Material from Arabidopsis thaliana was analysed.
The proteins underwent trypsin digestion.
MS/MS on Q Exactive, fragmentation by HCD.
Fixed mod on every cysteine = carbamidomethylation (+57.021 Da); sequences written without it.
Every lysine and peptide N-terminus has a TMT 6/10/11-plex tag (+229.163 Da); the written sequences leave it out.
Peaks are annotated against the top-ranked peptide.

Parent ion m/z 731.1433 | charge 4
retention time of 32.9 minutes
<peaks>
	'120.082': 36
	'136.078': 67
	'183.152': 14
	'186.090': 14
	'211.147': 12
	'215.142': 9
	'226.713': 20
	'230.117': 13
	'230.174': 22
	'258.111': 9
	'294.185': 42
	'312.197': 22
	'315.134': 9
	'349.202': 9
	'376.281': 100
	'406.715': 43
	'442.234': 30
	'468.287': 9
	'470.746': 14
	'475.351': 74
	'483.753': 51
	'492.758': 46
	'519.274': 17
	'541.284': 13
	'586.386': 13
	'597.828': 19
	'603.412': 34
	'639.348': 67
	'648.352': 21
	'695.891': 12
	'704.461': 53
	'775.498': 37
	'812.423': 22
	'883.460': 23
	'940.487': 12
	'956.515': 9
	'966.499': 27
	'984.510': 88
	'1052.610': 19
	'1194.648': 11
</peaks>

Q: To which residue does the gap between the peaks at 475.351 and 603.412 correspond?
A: The gap amounts to 128.061; the matching residue is glutamine (Q) at residue mass 128.059.

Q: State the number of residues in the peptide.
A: The peptide has 23 residues.

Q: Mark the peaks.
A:
y1 +K 376.28
y2 +V 475.35
y3 +Q 603.41
y4 +T 704.46
y5 +A 775.50
y8 +GGY 1052.61
b2 +TH 468.29
b4(2+) +TQ 349.20
b5 +D 812.42
b5(2+) 406.72
b6 +A 883.46
b6(2+) 442.23
b7 +T 984.51
b7(2+) 492.76
b8(2+) +P 541.28
b9 +L 1194.65
b9(2+) 597.83
b10(2+) +T 648.35
y3-NH3 586.39
b7-H2O 966.50
b7-H2O(2+) 483.75
b10-H2O(2+) 639.35
b11-H2O(2+) 695.89
a7 956.52
int(PL-CO) 183.15
int(GQ) 186.09
int(PL) 211.15
int(LT) 215.14
int(TQ) 230.12
int(QE) 258.11
int(TPL-H2O) 294.19
int(TPL) 312.20
int(QDA) 315.13
imm F 120.08
imm Y 136.08
intact tag 230.17

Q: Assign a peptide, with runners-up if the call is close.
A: THTQDATPLTLGQEFGGYATQVK
Confidence: 90%

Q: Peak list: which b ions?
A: b2, b4, b5, b6, b7, b8, b9 and b10.